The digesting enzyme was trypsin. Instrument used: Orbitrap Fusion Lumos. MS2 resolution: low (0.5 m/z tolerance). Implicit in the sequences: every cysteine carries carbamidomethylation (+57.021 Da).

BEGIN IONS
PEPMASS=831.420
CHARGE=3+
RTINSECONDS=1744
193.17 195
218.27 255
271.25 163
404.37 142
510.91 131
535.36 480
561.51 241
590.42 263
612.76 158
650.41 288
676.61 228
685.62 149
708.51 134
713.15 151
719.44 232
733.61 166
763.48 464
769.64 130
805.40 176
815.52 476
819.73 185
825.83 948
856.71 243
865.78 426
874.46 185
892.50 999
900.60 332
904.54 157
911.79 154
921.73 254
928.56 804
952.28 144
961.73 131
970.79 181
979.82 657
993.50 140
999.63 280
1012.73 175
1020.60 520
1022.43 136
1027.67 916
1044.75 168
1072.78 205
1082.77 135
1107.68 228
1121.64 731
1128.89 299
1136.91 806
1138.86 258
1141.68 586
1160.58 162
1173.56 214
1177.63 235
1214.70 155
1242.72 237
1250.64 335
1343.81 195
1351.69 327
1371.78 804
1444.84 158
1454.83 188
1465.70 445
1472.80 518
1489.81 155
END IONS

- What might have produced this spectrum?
  GYGGVRPQIVNTETKELDMGEAK (99%)

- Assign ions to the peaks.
  y8+ at 892.50, parent-H2O+++ at 825.83, b10+ at 1027.67, y21++ at 1136.91, b13+ at 1371.78, b9+ at 928.56, y10+ at 1121.64, b18++ at 979.82, b11+ at 1141.68, y9+ at 1020.60, b14+ at 1472.80, y5+ at 535.36, b8+ at 815.52, y7+ at 763.48, y13+ at 1465.70, b16++ at 865.78, y11+ at 1250.64, a9+ at 900.60, y12+ at 1351.69, y6+ at 650.41, a10+ at 999.63, b6+ at 590.42, y2+ at 218.27, b16-H2O++ at 856.71, y10++ at 561.51, b12+ at 1242.72, y12++ at 676.61, b22++ at 1173.56, a2+ at 193.17, b14-H2O+ at 1454.83, y8-H2O+ at 874.46, b18-H2O++ at 970.79, y13++ at 733.61, y17++ at 952.28, y4+ at 404.37, y9++ at 510.91

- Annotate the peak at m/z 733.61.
  m/z 733.61 is due to y13++, that is, the last 13 residues (NTETKELDMGEAK), charge 2+.

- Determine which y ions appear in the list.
  y2, y4, y5, y6, y7, y8, y9, y10, y11, y12, y13, y17 and y21.